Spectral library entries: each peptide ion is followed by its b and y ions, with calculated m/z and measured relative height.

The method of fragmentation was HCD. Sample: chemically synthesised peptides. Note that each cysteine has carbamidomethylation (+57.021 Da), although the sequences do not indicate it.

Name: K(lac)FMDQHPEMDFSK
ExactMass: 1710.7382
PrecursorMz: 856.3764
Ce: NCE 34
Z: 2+
"Ion m/z","I","Ion"
"147.113","240","y1"
"234.145","320","y2"
"348.192","387","b2"
"381.213","283","y3"
"479.232","187","b3"
"496.240","133","y4"
"594.259","122","b4"
"627.281","138","y5"
"666.273","44","b10++"
"682.784","28","y11++"
"722.318","60","b5"
"756.318","133","y12++"
"756.323","133","y6"
"853.376","999","y7"
"859.377","247","b6"
"990.435","165","y8"
"1085.472","35","b8"
"1118.494","45","y9"
"1216.513","35","b9"
"1233.521","134","y10"
"1331.539","106","b10"
"1364.561","186","y11"
"1478.608","42","b11"
"1511.629","48","y12"
$$$$

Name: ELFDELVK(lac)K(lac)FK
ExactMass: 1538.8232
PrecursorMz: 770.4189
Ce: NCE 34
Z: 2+
"Ion m/z","I","Ion"
"147.113","458","y1"
"243.134","999","b2"
"294.181","262","y2"
"390.202","139","b3"
"494.297","721","y3"
"505.229","143","b4"
"694.413","879","y4"
"793.482","556","y5"
"906.566","444","y6"
"1035.609","178","y7"
"1150.635","468","y8"
"1297.704","413","y9"
$$$$

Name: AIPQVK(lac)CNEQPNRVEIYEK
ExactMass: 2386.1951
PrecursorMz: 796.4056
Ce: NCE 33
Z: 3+
"Ion m/z","I","Ion"
"147.113","999","y1"
"185.128","368","b2"
"276.155","365","y2"
"341.176","77","y5++"
"410.240","99","b4"
"439.219","619","y3"
"552.303","316","y4"
"574.309","143","y9++"
"638.338","136","y10++"
"759.881","128","y12++"
"780.414","164","y6"
"1147.611","824","y9"
"1275.669","202","y10"
"1518.755","101","y12"
$$$$

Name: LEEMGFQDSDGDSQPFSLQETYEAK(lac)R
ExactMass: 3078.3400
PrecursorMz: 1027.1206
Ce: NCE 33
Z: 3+
"Ion m/z","I","Ion"
"175.119","545","y1"
"243.134","434","b2"
"372.177","379","b3"
"375.235","220","y2"
"446.272","548","y3"
"575.315","465","y4"
"707.307","130","b6"
"738.378","392","y5"
"770.886","125","y12++"
"835.365","122","b7"
"839.426","872","y6"
"968.468","950","y7"
"1096.527","915","y8"
"1209.611","491","y9"
"1296.643","999","y10"
"1443.711","226","y11"
"1540.764","743","y12"
$$$$

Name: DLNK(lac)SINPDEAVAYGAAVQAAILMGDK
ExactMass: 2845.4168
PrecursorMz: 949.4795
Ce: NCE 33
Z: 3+
"Ion m/z","I","Ion"
"147.113","731","y1"
"229.118","644","b2"
"319.161","718","y3"
"343.161","338","b3"
"450.202","557","y4"
"543.277","897","b4"
"563.286","870","y5"
"599.783","280","b10++"
"630.309","238","b5"
"676.370","424","y6"
"704.369","267","y14++"
"743.393","257","b6"
"747.407","544","y7"
"818.444","851","y8"
"857.436","439","b7"
"946.503","681","y9"
"1045.571","767","y10"
"1116.608","640","y11"
"1187.645","435","y12"
"1244.667","999","y13"
"1269.596","264","b11"
"1407.730","247","y14"
"1478.767","327","y15"
$$$$